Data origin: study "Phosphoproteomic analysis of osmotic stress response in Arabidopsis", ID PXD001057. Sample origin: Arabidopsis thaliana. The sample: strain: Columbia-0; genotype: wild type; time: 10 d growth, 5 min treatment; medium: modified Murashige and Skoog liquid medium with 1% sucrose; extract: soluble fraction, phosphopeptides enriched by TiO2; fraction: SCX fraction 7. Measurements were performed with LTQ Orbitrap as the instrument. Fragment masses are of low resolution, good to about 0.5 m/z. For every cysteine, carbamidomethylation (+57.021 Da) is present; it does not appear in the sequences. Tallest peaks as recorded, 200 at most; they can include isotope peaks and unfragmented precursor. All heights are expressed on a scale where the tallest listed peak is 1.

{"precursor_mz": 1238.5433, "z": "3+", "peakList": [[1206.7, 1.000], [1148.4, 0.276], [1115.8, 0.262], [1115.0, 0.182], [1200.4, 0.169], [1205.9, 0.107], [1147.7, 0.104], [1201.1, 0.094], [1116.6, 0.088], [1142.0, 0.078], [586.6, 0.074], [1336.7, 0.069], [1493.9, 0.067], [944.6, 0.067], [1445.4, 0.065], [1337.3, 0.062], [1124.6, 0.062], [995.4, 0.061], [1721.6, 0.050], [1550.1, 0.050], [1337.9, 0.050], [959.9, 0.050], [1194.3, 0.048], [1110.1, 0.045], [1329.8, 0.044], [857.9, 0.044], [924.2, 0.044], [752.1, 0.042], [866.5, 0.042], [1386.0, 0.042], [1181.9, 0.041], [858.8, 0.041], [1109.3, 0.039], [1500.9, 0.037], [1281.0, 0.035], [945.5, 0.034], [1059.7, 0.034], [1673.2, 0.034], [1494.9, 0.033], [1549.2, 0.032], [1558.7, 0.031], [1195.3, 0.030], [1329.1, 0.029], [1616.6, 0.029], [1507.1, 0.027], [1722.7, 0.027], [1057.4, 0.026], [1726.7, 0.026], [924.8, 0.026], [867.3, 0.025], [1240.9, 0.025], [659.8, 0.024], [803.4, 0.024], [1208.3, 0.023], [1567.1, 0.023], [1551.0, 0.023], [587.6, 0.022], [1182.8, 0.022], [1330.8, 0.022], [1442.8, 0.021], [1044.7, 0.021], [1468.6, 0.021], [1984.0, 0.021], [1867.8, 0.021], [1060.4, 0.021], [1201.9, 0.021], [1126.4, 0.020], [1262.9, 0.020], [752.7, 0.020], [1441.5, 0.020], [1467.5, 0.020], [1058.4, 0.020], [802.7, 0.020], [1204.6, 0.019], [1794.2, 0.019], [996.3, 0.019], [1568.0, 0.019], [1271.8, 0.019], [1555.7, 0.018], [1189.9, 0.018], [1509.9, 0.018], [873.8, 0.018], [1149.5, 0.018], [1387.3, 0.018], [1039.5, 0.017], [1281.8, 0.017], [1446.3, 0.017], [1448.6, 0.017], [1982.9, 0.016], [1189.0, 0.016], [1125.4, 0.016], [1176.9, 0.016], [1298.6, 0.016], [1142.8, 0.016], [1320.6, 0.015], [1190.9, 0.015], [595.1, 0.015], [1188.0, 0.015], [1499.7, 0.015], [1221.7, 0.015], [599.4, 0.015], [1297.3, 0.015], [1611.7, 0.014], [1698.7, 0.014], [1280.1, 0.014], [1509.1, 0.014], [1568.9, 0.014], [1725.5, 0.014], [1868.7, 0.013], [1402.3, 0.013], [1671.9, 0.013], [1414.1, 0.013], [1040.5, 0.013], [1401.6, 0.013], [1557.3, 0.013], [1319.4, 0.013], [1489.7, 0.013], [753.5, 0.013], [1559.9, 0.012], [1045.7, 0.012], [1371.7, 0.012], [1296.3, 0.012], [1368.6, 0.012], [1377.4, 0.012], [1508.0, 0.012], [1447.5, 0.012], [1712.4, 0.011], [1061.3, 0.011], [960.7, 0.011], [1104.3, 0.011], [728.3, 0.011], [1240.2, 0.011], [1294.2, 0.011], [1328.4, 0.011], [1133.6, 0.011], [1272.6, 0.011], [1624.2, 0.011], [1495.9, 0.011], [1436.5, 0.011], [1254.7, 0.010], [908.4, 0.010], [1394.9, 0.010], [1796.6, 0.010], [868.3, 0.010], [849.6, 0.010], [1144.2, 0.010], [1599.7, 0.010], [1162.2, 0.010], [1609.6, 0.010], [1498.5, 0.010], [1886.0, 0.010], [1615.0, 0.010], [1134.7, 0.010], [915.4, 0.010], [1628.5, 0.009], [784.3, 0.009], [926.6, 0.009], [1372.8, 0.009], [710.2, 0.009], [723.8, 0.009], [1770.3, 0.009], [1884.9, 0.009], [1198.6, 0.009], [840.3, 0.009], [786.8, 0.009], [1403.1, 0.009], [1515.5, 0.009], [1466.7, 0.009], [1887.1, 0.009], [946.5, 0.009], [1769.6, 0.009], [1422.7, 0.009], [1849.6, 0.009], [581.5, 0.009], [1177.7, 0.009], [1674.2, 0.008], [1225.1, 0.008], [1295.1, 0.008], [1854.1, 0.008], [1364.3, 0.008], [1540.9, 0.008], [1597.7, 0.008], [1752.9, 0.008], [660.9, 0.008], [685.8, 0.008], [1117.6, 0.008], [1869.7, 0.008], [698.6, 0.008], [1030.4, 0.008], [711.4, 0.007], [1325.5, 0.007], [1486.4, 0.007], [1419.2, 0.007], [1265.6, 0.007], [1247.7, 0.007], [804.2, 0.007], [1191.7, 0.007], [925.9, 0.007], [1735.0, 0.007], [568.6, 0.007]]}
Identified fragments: 1115.0 is y21-H2O²⁺ or y31-H3PO4³⁺, 1205.9 is parent-H3PO4³⁺, 1147.7 is y31³⁺, 586.6 is y5, 1493.9 is y27²⁺, 752.1 is y14²⁺, 866.5 is y16²⁺, 1181.9 is y22²⁺, 1329.1 is y24²⁺, 587.6 is y5 iso1, 1867.8 is b16, 1868.7 is b16 iso1
Candidates:
* WSPLDESELS[Phospho]QDEEAADQTGQEEDASTVPLTKK - 0.85
* WS[Phospho]PLDESELSQDEEAADQTGQEEDASTVPLTKK - 0.10
These differ only in where the modification sits.
Mods: phosphorylation on S10; Monoisotopic mass: 3712.6153 Da; Matched intensity: 12%; Bonds covered: 8 of 32; Species: Arabidopsis thaliana; Residues whose order the peaks leave open: W1-S2, P3-E6, S7-L9, S10-Q11, D12-A16, Q18-T19, G20-V28, P29-K33